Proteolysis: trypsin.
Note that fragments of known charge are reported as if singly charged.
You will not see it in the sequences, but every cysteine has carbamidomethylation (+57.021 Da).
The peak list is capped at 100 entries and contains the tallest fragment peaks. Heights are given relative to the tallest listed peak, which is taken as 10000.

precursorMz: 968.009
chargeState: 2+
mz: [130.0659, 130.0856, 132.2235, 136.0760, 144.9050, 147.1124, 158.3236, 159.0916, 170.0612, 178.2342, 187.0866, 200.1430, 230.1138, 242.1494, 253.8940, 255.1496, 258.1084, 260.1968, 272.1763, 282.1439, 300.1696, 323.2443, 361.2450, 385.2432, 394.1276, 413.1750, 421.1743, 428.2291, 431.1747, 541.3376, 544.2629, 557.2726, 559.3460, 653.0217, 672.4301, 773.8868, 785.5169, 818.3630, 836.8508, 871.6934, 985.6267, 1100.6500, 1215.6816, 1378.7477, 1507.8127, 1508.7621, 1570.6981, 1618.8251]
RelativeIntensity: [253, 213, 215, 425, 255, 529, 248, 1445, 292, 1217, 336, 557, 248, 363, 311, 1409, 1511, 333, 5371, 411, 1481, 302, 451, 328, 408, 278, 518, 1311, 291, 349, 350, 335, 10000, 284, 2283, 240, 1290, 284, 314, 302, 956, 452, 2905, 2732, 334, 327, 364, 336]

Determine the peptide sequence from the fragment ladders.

With m/z 968.009 and charge 2+, the precursor has a neutral mass of 1934.003 Da.

y series, read from the C-terminus, beginning at water plus a proton (19.018):
y1 147.1124: +128.0946 = K
y2 260.1968: +113.0844 = L/I
y3 361.2450: +101.0482 = T
y5 559.3460: +198.1010 = a gap consistent with P + T
y6 672.4301: +113.0841 = L/I
y7 785.5169: +113.0868 = L/I
y9 985.6267: +200.1098 = a gap consistent with L/I + S, or T + V
y10 1100.6500: +115.0233 = D
y11 1215.6816: +115.0316 = perhaps D
y12 1378.7477: +163.0661 = Y
Last y ion to MH+: 556.26 = residues not identified by this step

Beginning at a proton (1.007), read the b ions from the N-terminus:
b2 300.1696: +299.1623 = a gap consistent with L/I + W
b3 428.2291: +128.0595 = Q
b4 557.2726: +129.0435 = E

That gives [299.1623]QEY[115.0316]D[200.1098]LL[198.1010]TLK; these steps do not settle the rest. L is written for L/I.

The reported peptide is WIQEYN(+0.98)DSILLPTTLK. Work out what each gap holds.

The gap of 299.1623 is WI, calculated 299.163.
The gap of 115.0316 is N(+0.98), calculated 115.027.
The gap of 200.1098 is SI, calculated 200.116.
The gap of 198.1010 is PT, calculated 198.100.
Peptide mass: 1934.004 Da (calculated).

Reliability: 99%
Annotated peaks: 559.3460 -> y5, 272.1763 -> a2, 1215.6816 -> y11, 1378.7477 -> y12, 672.4301 -> y6, 258.1084 -> int QE, 300.1696 -> b2, 159.0916 -> immonium W, 428.2291 -> b3, 785.5169 -> y7, 985.6267 -> y9, 147.1124 -> y1, 421.1743 -> int QEY, 1100.6500 -> y10, 361.2450 -> y3, 136.0760 -> immonium Y, 394.1276 -> int YN(+0.98)D, 242.1494 -> int IQ, 541.3376 -> y5-H2O, 1618.8251 -> y14-NH3, 557.2726 -> b4, 260.1968 -> y2, 431.1747 -> int N(+0.98)DSI, 230.1138 -> int QE-CO, 130.0856 -> y1-NH3